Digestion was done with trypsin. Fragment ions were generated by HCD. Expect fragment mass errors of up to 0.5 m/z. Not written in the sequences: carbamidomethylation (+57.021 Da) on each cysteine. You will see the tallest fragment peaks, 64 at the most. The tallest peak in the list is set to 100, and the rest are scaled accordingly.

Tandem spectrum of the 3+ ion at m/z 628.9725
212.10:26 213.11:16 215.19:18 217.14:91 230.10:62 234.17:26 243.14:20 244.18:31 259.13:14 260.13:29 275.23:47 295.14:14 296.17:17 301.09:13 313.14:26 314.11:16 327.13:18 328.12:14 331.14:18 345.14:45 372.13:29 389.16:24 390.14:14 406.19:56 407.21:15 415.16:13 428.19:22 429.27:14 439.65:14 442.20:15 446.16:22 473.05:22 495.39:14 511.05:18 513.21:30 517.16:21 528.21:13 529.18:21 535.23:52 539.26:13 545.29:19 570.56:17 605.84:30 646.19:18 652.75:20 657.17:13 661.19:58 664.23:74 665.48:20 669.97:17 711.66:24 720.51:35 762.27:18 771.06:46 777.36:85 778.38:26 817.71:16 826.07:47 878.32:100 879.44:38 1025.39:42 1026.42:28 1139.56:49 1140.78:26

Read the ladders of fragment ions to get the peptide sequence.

The 3+ precursor ion, m/z 628.9725, has neutral mass 1883.896 Da.

For the y series, read from the C-terminus and start from water plus a proton (19.018):
y2 275.23: +256.21 = maybe K/Q + K/Q
y3 406.19: +130.96 = M
y4 535.23: +129.04 = E
y5 664.23: +129.00 = E
y6 777.36: +113.13 = L/I
y7 878.32: +100.96 = T
y8 1025.39: +147.07 = F
y9 1139.56: +114.17 = N
MH+ exceeds the last y ion by 745.34, corresponding to a gap of unknown composition

b ladder, read from the N-terminal end, beginning with a proton (1.007):
b2 217.14: +216.13 = a gap consistent with D + T, or E + S
b3 345.14: +128.00 = K/Q
b4 446.16: +101.02 = T

Across the two ladders, b 446.16 to the complement of y 1139.56: 300.19 = a gap consistent with H + Y, or N + W

Partial sequence: [216.13 Da](K/Q)T[300.19 Da]NFTLEEM[256.21 Da]. L stands for leucine or isoleucine, which have the same mass.

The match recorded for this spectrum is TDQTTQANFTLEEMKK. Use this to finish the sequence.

The gap of 216.13 is TD, calculated 216.075.
The gap of 300.19 is TQA, calculated 300.143.
The gap of 256.21 is KK, calculated 256.190.
Its calculated mass is 1883.893 Da, and the precursor gives 1883.896.

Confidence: 0.99
Assigned peaks: 217.14 is b2, 275.23 is y2, 327.13 is b3-H2O, 345.14 is b3, 389.16 is y3-NH3 or y6++, 406.19 is y3, 407.21 is y3 iso1, 428.19 is b4-H2O, 439.65 is y7++, 446.16 is b4, 495.39 is b9-H2O++, 513.21 is y8++, 517.16 is y4-H2O, 529.18 is b5-H2O, 535.23 is y4, 570.56 is y9++, 605.84 is y10++, 646.19 is y5-H2O, 657.17 is b6-H2O, 664.23 is y5, 669.97 is y11++, 720.51 is y12++, 771.06 is y13++, 777.36 is y6, 778.38 is y6 iso1, 878.32 is y7, 879.44 is y7 iso1, 1025.39 is y8, 1026.42 is y8 iso1, 1139.56 is y9